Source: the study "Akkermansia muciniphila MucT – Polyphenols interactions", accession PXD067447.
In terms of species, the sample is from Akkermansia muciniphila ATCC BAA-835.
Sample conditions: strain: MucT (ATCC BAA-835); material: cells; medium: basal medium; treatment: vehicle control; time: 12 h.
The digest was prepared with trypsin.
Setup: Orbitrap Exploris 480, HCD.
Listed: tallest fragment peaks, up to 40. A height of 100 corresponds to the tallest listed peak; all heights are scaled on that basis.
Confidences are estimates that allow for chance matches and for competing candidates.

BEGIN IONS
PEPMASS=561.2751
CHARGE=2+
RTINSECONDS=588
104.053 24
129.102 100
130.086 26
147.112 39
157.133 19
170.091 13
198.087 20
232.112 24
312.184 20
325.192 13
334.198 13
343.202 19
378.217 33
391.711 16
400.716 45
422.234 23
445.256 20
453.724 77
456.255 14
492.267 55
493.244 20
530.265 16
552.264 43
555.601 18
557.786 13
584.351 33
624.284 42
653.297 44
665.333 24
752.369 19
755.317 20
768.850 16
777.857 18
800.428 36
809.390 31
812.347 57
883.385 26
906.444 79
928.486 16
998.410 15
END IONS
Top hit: QSPGSGYAAAGR (strong, 90%)
Modified residues: none
Monoisotopic mass: 1120.5261 Da
Precursor mass error: +8.5 ppm
Share of listed intensity explained: 26%
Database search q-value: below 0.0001
Observed mass: 1120.536 Da
Order taken from the database: Q1-S2, G6-Y7, A8-R12
Interpreted peaks:
198.087 b(2)-18
445.256 y(5)
453.724 y(10)^2
552.264 p-18^2
665.333 y(7)
752.369 y(8)
809.390 y(9)
906.444 y(10)
Likely also present: ALRDKTDAGMMDCKK (3+, m/z 561.61): y(1) 147.112, y(3) 378.217, b(4) 456.255, y(4) 493.244, b(5) 584.351, y(5) 624.284, b(7) 800.428, y(7) 812.347, y(8) 883.385, b(9) 928.486, y(9) 998.410